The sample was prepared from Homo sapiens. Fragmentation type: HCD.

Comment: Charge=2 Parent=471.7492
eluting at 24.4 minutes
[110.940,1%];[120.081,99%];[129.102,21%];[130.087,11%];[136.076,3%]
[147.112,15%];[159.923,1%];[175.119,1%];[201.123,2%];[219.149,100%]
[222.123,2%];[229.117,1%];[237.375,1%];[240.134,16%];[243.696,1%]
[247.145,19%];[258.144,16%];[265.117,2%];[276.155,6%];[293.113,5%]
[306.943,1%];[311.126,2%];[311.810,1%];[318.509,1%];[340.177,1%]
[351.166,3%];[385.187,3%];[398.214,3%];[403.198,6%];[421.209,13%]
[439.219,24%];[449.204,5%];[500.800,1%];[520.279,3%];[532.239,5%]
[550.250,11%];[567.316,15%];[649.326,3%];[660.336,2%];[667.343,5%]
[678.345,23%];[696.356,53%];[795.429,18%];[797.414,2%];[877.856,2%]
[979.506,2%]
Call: FVEKYEK
P(correct): 99%
Other possibilities: none found
Modifications: none | Formula: C45H67N9O13 | Error: -2.1 ppm | Bonds covered: 6 of 6 | From protein: Hsp90 co-chaperone Cdc37 (CDC37, Q16543) | Organism: Homo sapiens
Explained peaks: 147.112 is y1, 276.155 is y2, 439.219 is y3, 567.316 is y4, 696.356 is y5, 795.429 is y6, 398.214 is y6(2+), 247.145 is b2, 667.343 is b5, 129.102 is y1-H2O, 130.087 is y1-NH3, 258.144 is y2-H2O, 421.209 is y3-H2O, 678.345 is y5-H2O, 649.326 is b5-H2O, 219.149 is a2, 201.123 is internal VE-CO, 229.117 is internal VE, 265.117 is internal YE-CO, 293.113 is internal YE, 520.279 is internal VEKY, 550.250 is internal EKYE, 120.081 is immonium F, 136.076 is immonium Y